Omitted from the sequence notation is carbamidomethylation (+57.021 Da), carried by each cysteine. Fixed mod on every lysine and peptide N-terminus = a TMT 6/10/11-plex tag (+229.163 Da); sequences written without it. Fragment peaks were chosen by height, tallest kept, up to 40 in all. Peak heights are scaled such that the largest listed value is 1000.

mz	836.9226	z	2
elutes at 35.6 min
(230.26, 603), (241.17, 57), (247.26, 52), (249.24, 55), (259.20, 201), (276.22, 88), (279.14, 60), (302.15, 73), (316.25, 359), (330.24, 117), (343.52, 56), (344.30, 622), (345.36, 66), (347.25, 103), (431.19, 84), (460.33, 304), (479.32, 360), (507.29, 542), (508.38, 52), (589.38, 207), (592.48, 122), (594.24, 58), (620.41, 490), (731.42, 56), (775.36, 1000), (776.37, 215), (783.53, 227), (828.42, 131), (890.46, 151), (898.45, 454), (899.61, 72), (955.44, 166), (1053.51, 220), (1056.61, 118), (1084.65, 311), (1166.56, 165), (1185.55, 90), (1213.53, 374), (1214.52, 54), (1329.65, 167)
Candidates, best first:
#1 NYLYDGEEIATR (prob. 99%)
Formula: C71[13C]4H114N17[15N]O25
Monoisotopic mass: 1671.8307 Da
Bond coverage: 10 of 11
Protein match: Bile salt-activated lipase (Cel, Q64285)
Protein positions: 142-153
Precursor neutral mass: 1671.831 Da
Assigned peaks: 276.22 y2 +TR, 347.25 y3 +A, 460.33 y4 +I, 589.38 y5 +E, 775.36 y7 +GE, 890.46 y8 +D, 1053.51 y9 +Y, 1166.56 y10 +L, 1329.65 y11 +Y, 344.30 b1 +N, 507.29 b2 +Y, 620.41 b3 +L, 783.53 b4 +Y, 898.45 b5 +D, 955.44 b6 +G, 1084.65 b7 +E, 1213.53 b8 +E, 259.20 y2-NH3, 330.24 y3-NH3, 316.25 a1, 479.32 a2, 592.48 a3, 1056.61 a7, 1185.55 a8, 508.38 b2 iso1, 776.37 y7 iso1, 899.61 b5 iso1, 1214.52 b8 iso1

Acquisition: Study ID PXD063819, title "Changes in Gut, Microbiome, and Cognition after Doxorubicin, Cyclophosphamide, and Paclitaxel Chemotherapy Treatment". The sample was sourced from Mus musculus. Protein reduced, alkylated, chloroform/methanol extracted, trypsin digested, TMT 10-plex labelled and pooled; high-pH reversed-phase fractionation into 18 super-fractions; nanoLC C18 on Orbitrap Eclipse with SPS-MS3 reporter quantification. Digest: trypsin. Acquisition was done on Orbitrap Eclipse. Fragment m/z values are accurate only to about 0.5.